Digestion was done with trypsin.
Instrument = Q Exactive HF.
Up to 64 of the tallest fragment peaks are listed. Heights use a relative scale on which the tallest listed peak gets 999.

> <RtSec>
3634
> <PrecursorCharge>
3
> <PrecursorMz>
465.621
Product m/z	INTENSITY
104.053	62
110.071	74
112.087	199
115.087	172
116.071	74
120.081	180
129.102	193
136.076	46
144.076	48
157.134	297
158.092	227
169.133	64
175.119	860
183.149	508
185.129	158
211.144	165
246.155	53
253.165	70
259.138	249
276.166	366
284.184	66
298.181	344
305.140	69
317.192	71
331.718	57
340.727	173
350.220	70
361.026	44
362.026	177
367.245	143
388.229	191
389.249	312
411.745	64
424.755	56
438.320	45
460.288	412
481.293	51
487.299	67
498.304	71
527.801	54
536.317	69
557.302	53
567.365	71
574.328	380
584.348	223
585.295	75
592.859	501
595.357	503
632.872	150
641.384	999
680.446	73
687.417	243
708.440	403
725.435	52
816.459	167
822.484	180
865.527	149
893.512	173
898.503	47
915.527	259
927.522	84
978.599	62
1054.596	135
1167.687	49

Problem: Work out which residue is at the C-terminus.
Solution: Arginine, symbol R.

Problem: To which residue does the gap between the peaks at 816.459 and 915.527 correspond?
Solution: Gap 99.068: valine (V), residue mass 99.068.

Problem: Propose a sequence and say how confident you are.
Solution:
* LPIRVELNALTR (prob. 99%)

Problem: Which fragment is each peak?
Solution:
  112.087 immonium R-NH3
  157.134 int AL-CO
  158.092 y1-NH3
  175.119 y1
  183.149 a2
  185.129 int AL
  211.144 b2
  259.138 y2-NH3
  276.166 y2
  367.245 int PIR
  389.249 y3
  460.288 y4
  498.304 int IRVE
  527.801 y9-NH3(2+)
  536.317 y9(2+)
  557.302 y5-NH3
  574.328 y5
  584.348 y10-NH3(2+)
  592.859 y10(2+)
  595.357 int PIRVE
  632.872 y11-NH3(2+)
  641.384 y11(2+)
  680.446 a6
  687.417 y6
  708.440 b6
  816.459 y7
  898.503 y8-NH3
  915.527 y8
  1054.596 y9-NH3
  1167.687 y10-NH3

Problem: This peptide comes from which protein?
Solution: ATP-dependent protease ATPase subunit HslU (hslU, A0A1I7NSZ4, Hyphomicrobium facile), residues 317 to 328 (other genes whose proteins hold it: 1).

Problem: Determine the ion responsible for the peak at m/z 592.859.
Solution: For m/z 592.859, the assignment is y10(2+): the last 10 residues (IRVELNALTR), charge 2+.

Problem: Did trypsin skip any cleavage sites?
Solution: Missed after R4; count 1.